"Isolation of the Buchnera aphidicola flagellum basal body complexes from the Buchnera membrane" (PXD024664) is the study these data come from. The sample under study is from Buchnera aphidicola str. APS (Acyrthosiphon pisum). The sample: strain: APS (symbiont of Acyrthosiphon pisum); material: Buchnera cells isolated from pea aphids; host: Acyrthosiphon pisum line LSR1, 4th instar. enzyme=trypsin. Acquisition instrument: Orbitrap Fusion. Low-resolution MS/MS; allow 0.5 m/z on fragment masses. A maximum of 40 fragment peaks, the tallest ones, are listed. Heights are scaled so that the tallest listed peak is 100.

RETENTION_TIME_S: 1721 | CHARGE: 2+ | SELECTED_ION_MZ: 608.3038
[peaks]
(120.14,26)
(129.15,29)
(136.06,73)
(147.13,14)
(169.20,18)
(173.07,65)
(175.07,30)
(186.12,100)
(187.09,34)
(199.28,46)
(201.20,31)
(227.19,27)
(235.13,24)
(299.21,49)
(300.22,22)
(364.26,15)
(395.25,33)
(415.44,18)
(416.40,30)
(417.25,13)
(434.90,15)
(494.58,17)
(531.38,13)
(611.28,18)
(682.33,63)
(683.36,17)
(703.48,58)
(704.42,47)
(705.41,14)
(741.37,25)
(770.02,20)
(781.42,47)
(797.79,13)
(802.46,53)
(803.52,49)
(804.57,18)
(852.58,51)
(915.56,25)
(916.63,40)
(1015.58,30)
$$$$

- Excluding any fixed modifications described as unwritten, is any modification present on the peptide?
  Modifications to report: none.

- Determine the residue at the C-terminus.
  Arginine, R.

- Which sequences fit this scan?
  SLYAVATDGYR
Certainty: confident, 99%
Could also be: none close

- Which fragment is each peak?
  136.06 = imm. Y, 173.07 = a2, 175.07 = y1, 201.20 = b2, 364.26 = b3, 395.25 = y3, 611.28 = y5, 682.33 = y6, 683.36 = y6+i, 781.42 = y7, 852.58 = y8, 1015.58 = y9

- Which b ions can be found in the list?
  b2 and b3.

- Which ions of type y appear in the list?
  y1, y3, y5, y6, y7, y8 and y9.